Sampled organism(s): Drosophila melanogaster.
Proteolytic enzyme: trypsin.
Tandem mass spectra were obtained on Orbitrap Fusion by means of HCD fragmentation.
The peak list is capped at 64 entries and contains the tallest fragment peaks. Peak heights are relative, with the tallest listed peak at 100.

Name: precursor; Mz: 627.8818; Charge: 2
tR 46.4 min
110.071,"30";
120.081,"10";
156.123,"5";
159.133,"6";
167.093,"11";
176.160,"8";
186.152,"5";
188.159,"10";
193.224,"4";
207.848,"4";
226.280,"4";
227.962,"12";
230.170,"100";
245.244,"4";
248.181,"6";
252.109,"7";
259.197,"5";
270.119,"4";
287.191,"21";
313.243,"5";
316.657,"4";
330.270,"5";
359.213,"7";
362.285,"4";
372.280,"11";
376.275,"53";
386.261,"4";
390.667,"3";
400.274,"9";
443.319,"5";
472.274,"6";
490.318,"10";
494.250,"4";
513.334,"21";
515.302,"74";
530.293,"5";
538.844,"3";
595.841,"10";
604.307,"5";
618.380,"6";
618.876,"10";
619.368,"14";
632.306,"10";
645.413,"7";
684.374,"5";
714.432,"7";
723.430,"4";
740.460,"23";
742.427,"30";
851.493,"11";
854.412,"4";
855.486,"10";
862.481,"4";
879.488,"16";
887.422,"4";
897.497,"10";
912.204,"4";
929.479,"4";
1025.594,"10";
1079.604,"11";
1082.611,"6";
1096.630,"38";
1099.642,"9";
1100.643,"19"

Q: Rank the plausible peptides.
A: (+229.16)-GIDINHK(+229.16)
ID confidence: 95%
Not ruled out: none

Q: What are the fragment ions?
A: cleaved tag = 230.170, b3 = 515.302, y1 = 376.275, b5 = 742.427, imm. H = 110.071, y4 = 740.460, y2 = 513.334, b1 = 287.191, b6 = 879.488, precursor-NH3²⁺ = 619.368, a2 = 372.280, a6 = 851.493, y5 = 855.486, precursor-H2O²⁺ = 618.876, b2 = 400.274, internal-NH = 252.109, a5 = 714.432, a1 = 259.197, y4-NH3 = 723.430

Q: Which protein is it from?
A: Large ribosomal subunit protein eL18 (RpL18, Q9VS34), residues 2 to 8.